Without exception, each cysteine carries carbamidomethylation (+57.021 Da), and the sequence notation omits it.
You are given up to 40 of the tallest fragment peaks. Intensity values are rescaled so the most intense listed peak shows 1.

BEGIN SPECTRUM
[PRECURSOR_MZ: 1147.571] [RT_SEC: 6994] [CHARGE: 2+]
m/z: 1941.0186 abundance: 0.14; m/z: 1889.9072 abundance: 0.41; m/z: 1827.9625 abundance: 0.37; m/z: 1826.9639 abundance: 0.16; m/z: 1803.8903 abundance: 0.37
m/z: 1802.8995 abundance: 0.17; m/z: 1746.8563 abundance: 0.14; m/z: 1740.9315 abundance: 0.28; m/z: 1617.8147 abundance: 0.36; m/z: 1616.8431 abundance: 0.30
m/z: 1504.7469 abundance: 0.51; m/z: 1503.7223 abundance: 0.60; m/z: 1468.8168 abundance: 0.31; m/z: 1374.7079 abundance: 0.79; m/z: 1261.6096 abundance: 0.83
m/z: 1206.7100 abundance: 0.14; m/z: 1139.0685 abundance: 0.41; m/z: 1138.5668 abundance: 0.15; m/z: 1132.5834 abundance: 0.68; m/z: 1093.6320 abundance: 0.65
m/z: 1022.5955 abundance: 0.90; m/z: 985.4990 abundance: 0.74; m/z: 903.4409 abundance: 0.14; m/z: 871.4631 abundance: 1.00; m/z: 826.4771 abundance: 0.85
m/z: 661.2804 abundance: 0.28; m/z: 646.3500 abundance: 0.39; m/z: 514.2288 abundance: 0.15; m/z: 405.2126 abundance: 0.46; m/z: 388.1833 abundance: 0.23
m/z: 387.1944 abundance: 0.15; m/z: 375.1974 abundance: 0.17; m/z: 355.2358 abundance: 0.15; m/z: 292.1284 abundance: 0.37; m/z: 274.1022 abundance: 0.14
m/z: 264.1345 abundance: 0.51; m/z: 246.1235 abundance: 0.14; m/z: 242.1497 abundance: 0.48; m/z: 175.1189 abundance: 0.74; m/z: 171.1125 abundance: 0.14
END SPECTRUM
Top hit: QYLSGELELEFNPQGTLAER 99%
Theoretical neutral mass: 2293.1226 Da; Cleavages seen: 13 of 19; Protein match: 3-oxoadipate CoA-succinyl transferase, alpha subunit (dxnG, Q5LNX1); Protein positions: 88-107; Organism: Ruegeria pomeroyi; Precursor neutral mass: 2293.127 Da
Peak assignments: 175.1189 is y1, 264.1345 is a2, 274.1022 is internal-SGE, 292.1284 is b2, 375.1974 is y3, 388.1833 is b3-NH3, 405.2126 is b3, 646.3500 is y6, 661.2804 is b6-NH3, 871.4631 is y8, 985.4990 is y9, 1132.5834 is y10, 1138.5668 is parent-H2O++, 1139.0685 is parent-NH3++, 1261.6096 is y11, 1374.7079 is y12, 1503.7223 is y13, 1616.8431 is y14, 1802.8995 is y16, 1889.9072 is y17

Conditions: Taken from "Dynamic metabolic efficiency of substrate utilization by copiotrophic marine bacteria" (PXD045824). The study covers Alteromonas macleodii and Ruegeria pomeroyi DSS-3. Sample conditions: strain: DSS-3; material: cells; medium: acetate. enzyme=trypsin. Data were collected on Orbitrap Fusion.